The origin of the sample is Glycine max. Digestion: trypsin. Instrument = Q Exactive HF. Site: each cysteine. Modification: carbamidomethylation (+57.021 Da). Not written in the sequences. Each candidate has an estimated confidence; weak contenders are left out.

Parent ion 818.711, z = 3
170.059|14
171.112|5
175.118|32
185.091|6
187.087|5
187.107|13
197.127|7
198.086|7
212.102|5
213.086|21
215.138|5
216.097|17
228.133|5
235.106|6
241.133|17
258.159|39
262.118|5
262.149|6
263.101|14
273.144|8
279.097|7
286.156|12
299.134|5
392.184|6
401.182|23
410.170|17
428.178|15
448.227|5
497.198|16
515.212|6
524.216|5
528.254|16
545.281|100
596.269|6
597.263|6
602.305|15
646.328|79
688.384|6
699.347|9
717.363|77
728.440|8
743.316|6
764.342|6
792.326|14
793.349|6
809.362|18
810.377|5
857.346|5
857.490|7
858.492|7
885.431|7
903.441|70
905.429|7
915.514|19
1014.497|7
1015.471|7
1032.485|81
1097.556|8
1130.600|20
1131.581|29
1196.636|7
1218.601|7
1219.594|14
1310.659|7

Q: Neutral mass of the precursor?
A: 2453.111 Da, from (m/z − 1.00728) × 3.

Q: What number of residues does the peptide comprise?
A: 20 amino acid residues.

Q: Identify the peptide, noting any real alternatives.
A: WVDFFNPDSQSVEWATPWSR
Estimated probability: 99%

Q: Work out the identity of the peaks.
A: 545.28 [y4]; 1032.49 [y8]; 646.33 [y5]; 717.36 [y6]; 903.44 [y7]; 258.16 [a2]; 175.12 [y1]; 401.18 [b3]; 213.09 [int PD]; 809.36 [b6]; 216.10 [int SQ]; 410.17 [int DFF]; 528.25 [y4-NH3]; 428.18 [int PDSQ]; 792.33 [b6-NH3]; 263.10 [int DF]; 187.11 [int SV]; 286.16 [b2]; 699.35 [y6-H2O]; 273.14 [y4++]; 1218.60 [y10]; 198.09 [int SQ-H2O]; 885.43 [y7-H2O]; 1015.47 [y8-NH3]; 185.09 [int PD-CO]; 262.15 [y2]; 235.11 [int DF-CO]; 212.10 [int NP]; 262.12 [int FN]; 448.23 [y3]

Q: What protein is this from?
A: Chlorophyll a-b binding protein, chloroplastic (LOC100500118, I1KUE5), residues 164 to 183 (other genes whose proteins hold it: 4).

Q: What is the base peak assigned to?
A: m/z 545.281 corresponds to y4, i.e. the last 4 residues (PWSR), charge 1+.

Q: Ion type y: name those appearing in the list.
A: y1, y2, y3, y4, y5, y6, y7, y8 and y10.

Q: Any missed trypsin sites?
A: None.